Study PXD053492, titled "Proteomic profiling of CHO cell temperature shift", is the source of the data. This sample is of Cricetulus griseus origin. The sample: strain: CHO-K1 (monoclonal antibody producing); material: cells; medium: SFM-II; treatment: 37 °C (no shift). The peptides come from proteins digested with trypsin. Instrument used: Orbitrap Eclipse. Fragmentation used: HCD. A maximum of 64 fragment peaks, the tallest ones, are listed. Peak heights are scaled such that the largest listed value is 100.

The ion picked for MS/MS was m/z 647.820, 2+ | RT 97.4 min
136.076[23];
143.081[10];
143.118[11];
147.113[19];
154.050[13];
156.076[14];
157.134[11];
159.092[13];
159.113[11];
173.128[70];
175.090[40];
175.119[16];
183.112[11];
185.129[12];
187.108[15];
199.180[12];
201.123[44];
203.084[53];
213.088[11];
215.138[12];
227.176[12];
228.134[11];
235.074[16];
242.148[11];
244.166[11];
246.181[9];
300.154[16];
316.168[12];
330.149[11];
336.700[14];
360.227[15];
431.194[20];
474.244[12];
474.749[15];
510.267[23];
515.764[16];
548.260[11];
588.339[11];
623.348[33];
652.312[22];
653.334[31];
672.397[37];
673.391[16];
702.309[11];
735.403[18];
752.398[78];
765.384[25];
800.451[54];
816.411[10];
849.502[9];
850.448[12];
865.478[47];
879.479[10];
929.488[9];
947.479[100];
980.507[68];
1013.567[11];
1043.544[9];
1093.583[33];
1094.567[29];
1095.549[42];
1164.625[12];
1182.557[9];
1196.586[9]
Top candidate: ISM[Oxidation]PDFDLNVK 0.99
Modified residues: oxidation on M3 | Theoretical neutral mass: 1293.6275 Da | Bonds covered: 7 of 10 | Precursor neutral mass: 1293.625 Da | Residues whose order the peaks leave open: I1-S2, P4-D5, D7-L8
Marked peaks: 147.11 = y1, 173.13 = a2, 183.11 = b2-H2O, 201.12 = b2, 246.18 = y2, 330.15 = b3-H2O, 360.23 = y3, 474.24 = y8^2, 588.34 = y5, 702.31 = internal PDFDLN, 735.40 = y6, 947.48 = y8
Further peaks fit a co-eluting peptide: MALDIEIATYR (2+, m/z 648.34): 175.12 = y1, 203.08 = b2, 316.17 = b3, 431.19 = b4, 510.27 = y4, 623.35 = y5, 865.48 = y7, 980.51 = y8, 1093.58 = y9, 1164.63 = y10